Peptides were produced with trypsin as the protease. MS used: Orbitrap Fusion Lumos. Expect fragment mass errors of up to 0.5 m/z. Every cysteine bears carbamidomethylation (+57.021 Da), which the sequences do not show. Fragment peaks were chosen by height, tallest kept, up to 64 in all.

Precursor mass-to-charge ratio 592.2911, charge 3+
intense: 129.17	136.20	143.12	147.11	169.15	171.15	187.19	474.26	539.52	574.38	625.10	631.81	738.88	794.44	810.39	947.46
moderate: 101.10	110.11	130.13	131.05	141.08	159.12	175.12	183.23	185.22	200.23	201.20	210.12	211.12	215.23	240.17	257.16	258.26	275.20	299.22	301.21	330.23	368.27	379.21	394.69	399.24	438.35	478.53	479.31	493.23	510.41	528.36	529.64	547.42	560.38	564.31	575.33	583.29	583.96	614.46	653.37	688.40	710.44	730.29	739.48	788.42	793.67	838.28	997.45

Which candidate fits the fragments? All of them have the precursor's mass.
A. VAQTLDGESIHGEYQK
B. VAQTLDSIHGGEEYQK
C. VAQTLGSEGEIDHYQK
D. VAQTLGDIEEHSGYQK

Candidate B. Number of matched b and y ions: 10 for A, 13 for B, 10 for C and 9 for D.

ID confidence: very strong
Peaks accounted for:
147.11,y1
275.20,y2
438.35,y3
810.39,y7
947.46,y8
474.26,y8^2+
574.38,y10^2+
631.81,y11^2+
688.40,y12^2+
738.88,y13^2+
493.23,y13^3+
838.28,y15^2+
171.15,b2
299.22,b3
129.17,y1-H2O
143.12,a2
257.16,y2-H2O or b5^2+
110.11,immonium H
136.20,immonium Y